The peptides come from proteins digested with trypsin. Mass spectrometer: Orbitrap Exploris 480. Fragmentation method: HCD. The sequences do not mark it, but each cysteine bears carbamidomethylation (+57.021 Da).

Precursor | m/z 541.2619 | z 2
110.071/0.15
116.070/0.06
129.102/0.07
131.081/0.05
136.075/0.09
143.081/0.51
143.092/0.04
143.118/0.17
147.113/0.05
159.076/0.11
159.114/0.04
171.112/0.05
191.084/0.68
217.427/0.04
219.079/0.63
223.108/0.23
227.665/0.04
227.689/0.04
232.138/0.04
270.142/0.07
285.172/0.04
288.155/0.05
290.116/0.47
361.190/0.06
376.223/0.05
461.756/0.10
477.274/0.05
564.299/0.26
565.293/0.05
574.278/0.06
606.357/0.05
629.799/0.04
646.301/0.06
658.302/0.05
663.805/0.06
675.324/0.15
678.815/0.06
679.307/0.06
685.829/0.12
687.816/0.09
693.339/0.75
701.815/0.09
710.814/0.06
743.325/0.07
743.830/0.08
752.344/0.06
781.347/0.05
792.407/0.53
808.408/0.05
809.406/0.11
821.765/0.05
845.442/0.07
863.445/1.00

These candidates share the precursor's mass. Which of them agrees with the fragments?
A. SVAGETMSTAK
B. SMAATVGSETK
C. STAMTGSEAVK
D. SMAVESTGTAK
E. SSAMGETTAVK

Final answer: D, SMAVESTGTAK. Ion types: b and y; matched: 1 for A, 6 for B, 1 for C, 8 for D and 1 for E.

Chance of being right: 99%
Annotation: 863.445 [y9], 693.339 [y7], 191.084 [a2], 219.079 [b2], 792.407 [y8], 290.116 [b3], 564.299 [y6], 143.118 [int. AV-CO], 675.324 [y7-H2O], 159.076 [int. TG], 845.442 [y9-H2O], 129.102 [y1-H2O], 131.081 [int. TG-CO], 376.223 [y4], 147.113 [y1], 171.112 [int. AV]